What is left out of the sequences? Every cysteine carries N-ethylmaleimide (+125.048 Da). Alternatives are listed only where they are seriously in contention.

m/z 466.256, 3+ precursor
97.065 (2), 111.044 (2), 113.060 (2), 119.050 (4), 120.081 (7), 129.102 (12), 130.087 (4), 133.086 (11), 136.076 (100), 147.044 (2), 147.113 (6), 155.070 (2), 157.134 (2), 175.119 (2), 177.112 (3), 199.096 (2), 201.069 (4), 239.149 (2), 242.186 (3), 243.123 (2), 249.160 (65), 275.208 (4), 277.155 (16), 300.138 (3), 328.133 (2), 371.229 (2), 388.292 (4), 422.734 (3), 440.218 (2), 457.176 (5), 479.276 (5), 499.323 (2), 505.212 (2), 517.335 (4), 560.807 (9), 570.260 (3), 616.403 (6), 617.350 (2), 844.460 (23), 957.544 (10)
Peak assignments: y1+ +K at 147.113; y2+ +K at 275.208; y3+ +L at 388.292; y4+ +E at 517.335; y5+ +V at 616.403; y6+ +C at 844.460; y6++ at 422.734; y7+ +L at 957.544; y7++ at 479.276; y8++ +Y at 560.807; y9++ +L at 617.350; b2+ +YL at 277.155; b3+ +Y at 440.218; y1-H2O+ at 129.102; y1-NH3+ at 130.087; y4-H2O+ at 499.323; a2+ at 249.160; internal-LK at 242.186; internal-CV-CO at 300.138; internal-CV at 328.133; internal-ELK at 371.229; internal-CVE at 457.176; internal-YLC at 505.212; internal-LCVE at 570.260; Y immonium at 136.076
Candidates:
- YLYLCVELKK [0.99]
Monoisotopic mass: 1395.7472 Da; Backbone bonds with an ion: 9 of 9; Organism: Drosophila melanogaster; Order not shown by the fragments: none

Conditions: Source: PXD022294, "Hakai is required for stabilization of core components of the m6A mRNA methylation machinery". Taxonomy: Drosophila melanogaster. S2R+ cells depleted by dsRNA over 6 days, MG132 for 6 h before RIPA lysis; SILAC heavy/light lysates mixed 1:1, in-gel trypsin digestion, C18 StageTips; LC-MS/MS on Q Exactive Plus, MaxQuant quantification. Sample conditions: strain: S2R+; material: cells; genotype: control knockdown (lacZ dsRNA). Proteins were proteolysed with trypsin. The fragmentation method was HCD, and the measurements were made on Q Exactive Plus.